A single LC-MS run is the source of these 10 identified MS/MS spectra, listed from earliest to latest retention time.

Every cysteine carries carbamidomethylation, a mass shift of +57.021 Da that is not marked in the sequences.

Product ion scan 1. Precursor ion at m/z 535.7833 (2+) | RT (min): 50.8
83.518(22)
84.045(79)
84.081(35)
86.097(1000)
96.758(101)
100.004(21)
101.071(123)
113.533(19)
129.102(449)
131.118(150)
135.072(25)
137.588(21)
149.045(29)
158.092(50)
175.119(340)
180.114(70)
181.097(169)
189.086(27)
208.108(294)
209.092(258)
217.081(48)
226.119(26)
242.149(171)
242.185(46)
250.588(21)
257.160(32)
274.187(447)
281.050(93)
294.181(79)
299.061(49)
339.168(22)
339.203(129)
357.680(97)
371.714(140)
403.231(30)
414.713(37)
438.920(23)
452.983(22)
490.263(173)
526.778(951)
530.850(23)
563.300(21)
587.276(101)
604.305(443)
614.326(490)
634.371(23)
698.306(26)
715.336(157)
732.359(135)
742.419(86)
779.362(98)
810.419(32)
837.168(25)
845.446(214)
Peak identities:
y1 +R	175.119
y2 +V	274.187
y3 +E	403.231
y4 +S	490.263
y5 +N	604.305
y6 +Q	732.359
y7 +L	845.446
b2 +QP	226.119
b3 +L	339.203
y1-NH3	158.092
y2-NH3	257.160
y5-NH3	587.276
y6-NH3	715.336
y6-H2O(2+)	357.680
y7-NH3(2+)	414.713
b2-H2O	208.108
b2-NH3	209.092
b5-H2O	563.300
b7-H2O	779.362
a1	101.071
precursor-H2O(2+)	526.778
int(SE-CO)	189.086
int(SE)	217.081
int(LQ)	242.149
E-H2O immonium	84.045
L/I immonium	86.097
Putative peptide: QPLQNSEVR [near certain, 99%]

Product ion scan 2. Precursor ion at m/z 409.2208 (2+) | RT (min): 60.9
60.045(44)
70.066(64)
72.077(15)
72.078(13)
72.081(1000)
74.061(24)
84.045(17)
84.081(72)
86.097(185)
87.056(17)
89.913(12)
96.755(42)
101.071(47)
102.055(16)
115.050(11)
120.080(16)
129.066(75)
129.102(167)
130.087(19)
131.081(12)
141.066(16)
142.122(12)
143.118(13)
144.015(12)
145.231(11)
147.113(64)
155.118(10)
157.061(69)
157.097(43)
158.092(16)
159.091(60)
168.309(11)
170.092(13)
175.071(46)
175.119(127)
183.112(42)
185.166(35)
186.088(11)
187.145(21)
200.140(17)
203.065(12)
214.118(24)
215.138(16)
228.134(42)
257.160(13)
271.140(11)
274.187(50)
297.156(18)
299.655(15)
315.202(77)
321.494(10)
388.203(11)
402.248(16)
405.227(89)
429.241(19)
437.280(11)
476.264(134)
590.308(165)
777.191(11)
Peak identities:
y1 +R	175.119
y2 +V	274.187
y3 +M	405.227
y4 +A	476.264
y5 +N	590.308
b2 +AG	129.066
b3 +V	228.134
y1-NH3	158.092
y2-NH3	257.160
y3-NH3	388.203
a2	101.071
a3	200.140
int(GV-CO)	129.102
int(GV)	157.097
int(NA)	186.088
int(VN)	214.118
int(GVN)	271.140
V immonium	72.081
N immonium	87.056
Putative peptide: AGVNAMVR [near certain, 99%]

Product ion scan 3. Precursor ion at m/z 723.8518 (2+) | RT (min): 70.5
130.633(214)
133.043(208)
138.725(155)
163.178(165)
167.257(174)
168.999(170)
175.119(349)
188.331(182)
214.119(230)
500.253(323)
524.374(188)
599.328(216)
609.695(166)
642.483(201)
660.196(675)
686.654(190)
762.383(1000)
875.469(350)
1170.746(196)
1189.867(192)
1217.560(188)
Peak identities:
y1 +R	175.119
y4 +STH	500.253
y5 +V	599.328
y6 +Y	762.383
y7 +I	875.469
b2 +VN	214.119
Putative peptide: VNNDEIYVSTHR [near certain, 99%]

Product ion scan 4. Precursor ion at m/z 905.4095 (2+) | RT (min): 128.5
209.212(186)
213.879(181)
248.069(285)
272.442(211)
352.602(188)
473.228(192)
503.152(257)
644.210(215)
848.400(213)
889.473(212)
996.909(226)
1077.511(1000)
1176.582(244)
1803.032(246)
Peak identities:
y7	848.400
y9 +TQ	1077.511
y10 +V	1176.582
b2 +SC	248.069
b5-H2O	503.152
Putative peptide: SCSADLVTQTDQEVEK [very likely, 90%]

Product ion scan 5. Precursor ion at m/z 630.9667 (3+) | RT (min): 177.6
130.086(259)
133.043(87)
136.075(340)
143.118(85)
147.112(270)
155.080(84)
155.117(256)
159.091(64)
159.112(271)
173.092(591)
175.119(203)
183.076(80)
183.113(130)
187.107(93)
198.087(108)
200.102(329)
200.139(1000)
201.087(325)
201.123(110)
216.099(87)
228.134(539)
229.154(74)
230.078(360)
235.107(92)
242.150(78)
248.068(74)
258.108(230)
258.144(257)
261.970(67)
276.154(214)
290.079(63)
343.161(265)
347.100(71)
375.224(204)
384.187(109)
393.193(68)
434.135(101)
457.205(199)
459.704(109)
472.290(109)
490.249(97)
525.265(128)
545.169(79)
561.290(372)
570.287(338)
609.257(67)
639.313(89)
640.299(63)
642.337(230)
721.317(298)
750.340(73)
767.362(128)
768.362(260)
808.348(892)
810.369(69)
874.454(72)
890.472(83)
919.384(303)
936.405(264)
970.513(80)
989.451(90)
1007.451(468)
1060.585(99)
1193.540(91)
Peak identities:
y1 +K	147.112
y2 +E	276.154
y3 +V	375.224
y4 +D	490.249
y5 +A	561.290
y6 +C	721.317
y7 +S	808.348
y8 +Q	936.405
y9 +A	1007.451
y11 +SV	1193.540
b2 +NL	228.134
b3 +D	343.161
b4 +N	457.205
b5 +L	570.287
y1-NH3	130.086
y2-H2O	258.144
y8-NH3	919.384
y8-H2O(2+)	459.704
b7-H2O	767.362
a2	200.139
int(SV-CO)	159.112
int(SV)	187.107
int(QS-H2O)	198.087
int(AQ)	200.102
int(QS)	216.099
int(DN)	230.078
int(LQ)	242.150
int(SC)	248.068
int(CAD)	347.100
int(SCAD)	434.135
C(cam) immonium	133.043
Putative peptide: NLDNLQSVAQSCADVEK [near certain, 99%]

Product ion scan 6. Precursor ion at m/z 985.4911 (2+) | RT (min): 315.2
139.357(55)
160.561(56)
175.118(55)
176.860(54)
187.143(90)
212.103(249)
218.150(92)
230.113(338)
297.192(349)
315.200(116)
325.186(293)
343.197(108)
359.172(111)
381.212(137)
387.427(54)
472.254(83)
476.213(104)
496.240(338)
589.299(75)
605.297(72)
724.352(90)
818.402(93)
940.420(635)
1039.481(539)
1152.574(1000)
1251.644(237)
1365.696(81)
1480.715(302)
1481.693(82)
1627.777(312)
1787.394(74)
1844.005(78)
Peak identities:
y2 +AK	218.150
y3 +Y	381.212
y4 +D	496.240
y6 +DI	724.352
y8 +TD	940.420
y9 +V	1039.481
y10 +L	1152.574
y11 +V	1251.644
y12 +N	1365.696
y13 +D	1480.715
y14 +F	1627.777
b3 +AGT	230.113
b4 +I	343.197
b6 +FD	605.297
b8 +NV	818.402
b3-H2O	212.103
b4-H2O	325.186
b5-H2O	472.254
a4	315.200
int(FDNV)	476.213
Putative peptide: AGTIFDNVLVTDDIDYAK [near certain, 99%]

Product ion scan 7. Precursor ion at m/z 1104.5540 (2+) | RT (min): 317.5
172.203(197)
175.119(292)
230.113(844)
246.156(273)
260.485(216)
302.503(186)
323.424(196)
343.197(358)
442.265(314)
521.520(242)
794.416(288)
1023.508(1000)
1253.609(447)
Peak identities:
y1 +R	175.119
y2 +A	246.156
y9	1023.508
y11 +TE	1253.609
b2 +TQ	230.113
b3 +I	343.197
b4 +V	442.265
Putative peptide: TQIVVEDAVTEGSYEDLLAR [very likely, 90%]

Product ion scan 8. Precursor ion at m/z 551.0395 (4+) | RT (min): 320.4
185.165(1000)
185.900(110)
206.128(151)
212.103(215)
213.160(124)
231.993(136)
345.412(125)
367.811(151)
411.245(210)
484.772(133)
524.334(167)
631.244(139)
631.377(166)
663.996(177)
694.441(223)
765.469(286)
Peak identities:
y3 +HVR	411.245
y3(2+)	206.128
y4 +L	524.334
y6 +GI	694.441
y7 +A	765.469
b2 +VI	213.160
a2	185.165
int(PN)	212.103
Putative peptide: VIPNDQTFDKDYAGILHVR [very likely, 90%]

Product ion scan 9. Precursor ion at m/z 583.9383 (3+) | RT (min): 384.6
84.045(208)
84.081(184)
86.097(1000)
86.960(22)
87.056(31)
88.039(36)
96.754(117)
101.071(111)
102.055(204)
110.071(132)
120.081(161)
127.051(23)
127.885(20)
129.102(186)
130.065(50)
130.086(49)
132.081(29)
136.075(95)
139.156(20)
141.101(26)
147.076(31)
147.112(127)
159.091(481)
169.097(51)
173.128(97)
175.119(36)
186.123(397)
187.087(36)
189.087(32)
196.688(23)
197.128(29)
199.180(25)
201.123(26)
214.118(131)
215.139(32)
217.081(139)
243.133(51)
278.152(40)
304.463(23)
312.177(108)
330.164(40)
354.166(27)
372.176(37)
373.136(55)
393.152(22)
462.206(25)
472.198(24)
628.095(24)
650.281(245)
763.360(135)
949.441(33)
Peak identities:
y1 +K	147.112
y2 +M	278.152
y5 +DEQ	650.281
y6 +I	763.360
y7 +W	949.441
b2 +NV	214.118
y1-H2O	129.102
y1-NH3	130.086
a1	87.056
a2	186.123
int(SE-CO)	189.087
int(EL-CO)	215.139
int(SE)	217.081
int(EL)	243.133
int(SEL)	330.164
int(ELE-H2O)	354.166
int(ELE)	372.176
int(DEQ)	373.136
E-H2O immonium	84.045
K-NH3 immonium	84.081
L/I immonium	86.097
D immonium	88.039
Q immonium	101.071
E immonium	102.055
W immonium	159.091
Putative peptide: NVSELEEWIDEQMK [very likely, 90%]

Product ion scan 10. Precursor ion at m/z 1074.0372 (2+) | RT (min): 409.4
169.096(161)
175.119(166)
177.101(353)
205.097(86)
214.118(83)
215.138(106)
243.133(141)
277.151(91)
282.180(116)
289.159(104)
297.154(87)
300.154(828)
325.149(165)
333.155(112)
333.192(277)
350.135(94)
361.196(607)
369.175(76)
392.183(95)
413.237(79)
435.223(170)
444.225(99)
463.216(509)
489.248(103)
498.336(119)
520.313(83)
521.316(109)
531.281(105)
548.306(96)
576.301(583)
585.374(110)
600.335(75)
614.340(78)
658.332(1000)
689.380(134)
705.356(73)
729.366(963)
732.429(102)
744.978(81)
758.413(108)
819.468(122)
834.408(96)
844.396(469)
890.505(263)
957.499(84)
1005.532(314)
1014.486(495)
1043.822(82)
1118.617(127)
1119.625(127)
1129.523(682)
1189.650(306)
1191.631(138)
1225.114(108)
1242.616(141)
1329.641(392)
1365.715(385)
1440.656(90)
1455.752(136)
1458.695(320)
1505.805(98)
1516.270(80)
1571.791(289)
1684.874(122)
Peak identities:
y1 +R	175.119
y2 +W	361.196
y5 +PAE	658.332
y6 +A	729.366
y7 +D	844.396
y9 +GL	1014.486
y10 +D	1129.523
y11 +L	1242.616
y12 +S	1329.641
y13 +E	1458.695
y14 +L	1571.791
y15 +L	1684.874
b3 +DAI	300.154
b4 +Y	463.216
b5 +L	576.301
b6 +L	689.380
y13-H2O	1440.656
y15-NH3(2+)	834.408
a4	435.223
a5	548.306
int(AP)	169.096
int(LE-CO)	215.138
int(LE)	243.133
int(APAE)	369.175
Putative peptide: DAIYLLESLDGLDAPAEWR [near certain, 99%]

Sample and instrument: Source species: Trichoplax sp. H2. The sample: material: whole animals. Digestion protease: trypsin. Acquisition: HCD on Q Exactive.